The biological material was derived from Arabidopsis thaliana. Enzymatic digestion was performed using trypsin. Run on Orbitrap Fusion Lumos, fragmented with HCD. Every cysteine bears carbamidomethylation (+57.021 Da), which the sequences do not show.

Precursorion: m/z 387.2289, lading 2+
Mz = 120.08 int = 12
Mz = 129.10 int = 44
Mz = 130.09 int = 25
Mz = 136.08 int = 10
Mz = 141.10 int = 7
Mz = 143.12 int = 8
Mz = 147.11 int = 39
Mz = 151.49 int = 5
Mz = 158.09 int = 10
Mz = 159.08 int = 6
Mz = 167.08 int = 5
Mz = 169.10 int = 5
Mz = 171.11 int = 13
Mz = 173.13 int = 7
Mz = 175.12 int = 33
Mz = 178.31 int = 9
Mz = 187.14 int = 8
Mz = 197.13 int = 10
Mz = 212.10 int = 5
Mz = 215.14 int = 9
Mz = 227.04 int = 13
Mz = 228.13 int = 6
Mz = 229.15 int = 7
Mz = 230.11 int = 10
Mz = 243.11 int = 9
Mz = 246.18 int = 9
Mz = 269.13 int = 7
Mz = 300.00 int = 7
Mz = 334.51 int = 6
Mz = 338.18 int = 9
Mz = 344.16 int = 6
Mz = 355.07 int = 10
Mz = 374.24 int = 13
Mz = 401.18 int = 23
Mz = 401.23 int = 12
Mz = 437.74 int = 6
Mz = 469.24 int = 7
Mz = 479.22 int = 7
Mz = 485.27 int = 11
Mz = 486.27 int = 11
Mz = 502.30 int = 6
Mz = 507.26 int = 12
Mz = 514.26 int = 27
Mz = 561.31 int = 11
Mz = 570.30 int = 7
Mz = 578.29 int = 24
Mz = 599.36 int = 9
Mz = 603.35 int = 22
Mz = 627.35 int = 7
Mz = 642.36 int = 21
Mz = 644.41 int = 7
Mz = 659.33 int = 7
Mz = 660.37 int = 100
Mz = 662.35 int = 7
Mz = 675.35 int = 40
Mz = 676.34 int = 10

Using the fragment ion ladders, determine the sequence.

Precursor m/z 387.2289 at 2+ works out to 772.443 Da neutral mass.

From the C-terminus, the y series, with water plus one proton (19.018) as its origin:
y1 147.11: +128.09 = K
y3 374.24: +227.13 = a gap consistent with A + R, or L/I + N, or Q + V
y4 502.30: +128.06 = Q
y5 603.35: +101.05 = T
y6 660.37: +57.02 = G
MH+ minus the last y ion: 113.08 = L/I

b ions, from the N-terminus, starting at a proton (1.007):
b2 171.11: +170.10 = a gap consistent with A + V, or G + L/I
b? 514.26: +343.15 = a gap, left open
b? 627.35: +113.09 = L/I
Gap between the last b ion and the whole peptide (MH+, less water): 128.09 = K

Given the precursor mass, the b ion at 514.26 and the y ion at 374.24 break bonds that are 114.04 apart: N

Matched to IGTQNLK, 772.444 Da calc. The masses do not tell L from I, so that choice is not read from the ladders.

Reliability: 98%
Fragment annotation: y1 = 147.11; y3 = 374.24; y4 = 502.30; y5 = 603.35; y6 = 660.37; b2 = 171.11; b5 = 514.26; b6 = 627.35; y1-H2O = 129.10; y1-NH3 = 130.09; y4-NH3 = 485.27; y6-H2O = 642.36; a2 = 143.12; a5 = 486.27; internal TQN = 344.16; internal GTQN = 401.18